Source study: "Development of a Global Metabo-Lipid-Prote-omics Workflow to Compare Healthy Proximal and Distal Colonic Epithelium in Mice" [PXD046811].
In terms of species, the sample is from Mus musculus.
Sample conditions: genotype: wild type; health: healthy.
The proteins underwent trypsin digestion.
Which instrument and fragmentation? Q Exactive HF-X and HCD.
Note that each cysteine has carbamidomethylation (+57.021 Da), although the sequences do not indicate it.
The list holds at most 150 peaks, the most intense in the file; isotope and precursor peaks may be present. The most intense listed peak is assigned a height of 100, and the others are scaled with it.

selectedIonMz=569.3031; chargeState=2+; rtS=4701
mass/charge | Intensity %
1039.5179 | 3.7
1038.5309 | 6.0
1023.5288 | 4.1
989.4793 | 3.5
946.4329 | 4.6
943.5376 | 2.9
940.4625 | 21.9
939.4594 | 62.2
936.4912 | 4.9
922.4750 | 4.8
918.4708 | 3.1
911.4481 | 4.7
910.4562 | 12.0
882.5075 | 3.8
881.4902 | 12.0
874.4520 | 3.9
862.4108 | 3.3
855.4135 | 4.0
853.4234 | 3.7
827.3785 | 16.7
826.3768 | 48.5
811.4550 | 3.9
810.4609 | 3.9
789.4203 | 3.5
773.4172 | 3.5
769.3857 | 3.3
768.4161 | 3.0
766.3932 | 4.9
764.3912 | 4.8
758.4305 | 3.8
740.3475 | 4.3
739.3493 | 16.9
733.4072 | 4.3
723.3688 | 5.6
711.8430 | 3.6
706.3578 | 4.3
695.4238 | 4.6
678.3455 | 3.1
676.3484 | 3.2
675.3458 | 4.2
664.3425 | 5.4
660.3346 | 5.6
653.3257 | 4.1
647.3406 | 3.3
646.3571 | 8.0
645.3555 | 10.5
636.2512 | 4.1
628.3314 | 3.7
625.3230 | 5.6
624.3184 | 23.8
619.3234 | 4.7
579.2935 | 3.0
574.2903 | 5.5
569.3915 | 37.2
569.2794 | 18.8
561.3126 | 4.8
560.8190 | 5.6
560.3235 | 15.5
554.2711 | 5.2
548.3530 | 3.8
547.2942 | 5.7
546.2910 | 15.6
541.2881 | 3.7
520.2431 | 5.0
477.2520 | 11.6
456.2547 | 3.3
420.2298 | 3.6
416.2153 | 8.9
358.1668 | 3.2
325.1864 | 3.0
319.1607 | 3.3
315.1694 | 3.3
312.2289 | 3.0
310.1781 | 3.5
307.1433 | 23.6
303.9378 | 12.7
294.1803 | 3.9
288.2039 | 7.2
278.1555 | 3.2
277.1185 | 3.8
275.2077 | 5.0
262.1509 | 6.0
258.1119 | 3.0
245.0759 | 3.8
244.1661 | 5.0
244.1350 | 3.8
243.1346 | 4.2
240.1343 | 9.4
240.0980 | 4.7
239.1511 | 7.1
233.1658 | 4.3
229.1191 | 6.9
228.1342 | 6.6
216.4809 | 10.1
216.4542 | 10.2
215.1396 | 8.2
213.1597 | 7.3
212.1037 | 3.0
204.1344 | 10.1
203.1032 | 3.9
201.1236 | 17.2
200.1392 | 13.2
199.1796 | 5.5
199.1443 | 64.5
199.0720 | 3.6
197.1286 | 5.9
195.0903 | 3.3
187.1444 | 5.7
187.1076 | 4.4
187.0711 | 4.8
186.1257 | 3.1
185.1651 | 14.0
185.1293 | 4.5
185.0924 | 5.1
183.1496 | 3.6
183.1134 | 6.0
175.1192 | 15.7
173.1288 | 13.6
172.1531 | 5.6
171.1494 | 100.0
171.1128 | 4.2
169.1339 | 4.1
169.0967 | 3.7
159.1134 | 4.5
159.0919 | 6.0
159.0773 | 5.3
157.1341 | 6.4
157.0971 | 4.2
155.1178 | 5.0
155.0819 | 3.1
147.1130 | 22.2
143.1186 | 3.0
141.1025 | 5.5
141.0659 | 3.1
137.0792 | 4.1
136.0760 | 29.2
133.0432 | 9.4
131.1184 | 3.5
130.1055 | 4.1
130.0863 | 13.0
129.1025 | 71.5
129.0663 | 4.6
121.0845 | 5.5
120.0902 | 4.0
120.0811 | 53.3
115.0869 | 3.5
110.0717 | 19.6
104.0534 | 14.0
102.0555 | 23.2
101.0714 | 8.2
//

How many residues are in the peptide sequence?
Residue count: 10.

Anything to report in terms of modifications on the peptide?
No, there is none to report.

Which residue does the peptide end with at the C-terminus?
K (lysine).

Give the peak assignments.
147.1130 [y1+ +K]; 307.1433 [y2+ +C]; 420.2298 [y3+ +L]; 477.2520 [y4+ +G]; 624.3184 [y5+ +F]; 739.3493 [y6+ +D]; 826.3768 [y7+ +S]; 939.4594 [y8+ +I]; 1038.5309 [y9+ +V]; 199.1443 [b2+ +VV]; 312.2289 [b3+ +I]; 129.1025 [y1-H2O+]; 130.0863 [y1-NH3+]; 171.1494 [a2+]; 120.0811 [imm(F)]; 133.0432 [imm(C(cam))]; 121.0845 [imm(F) isotope]; 130.1055 [y1-H2O+ isotope]; 172.1531 [a2+ isotope]; 625.3230 [y5+ isotope]; 740.3475 [y6+ isotope]; 827.3785 [y7+ isotope]; 940.4625 [y8+ isotope]

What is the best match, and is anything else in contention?
VVISDFGLCK
How sure: 99%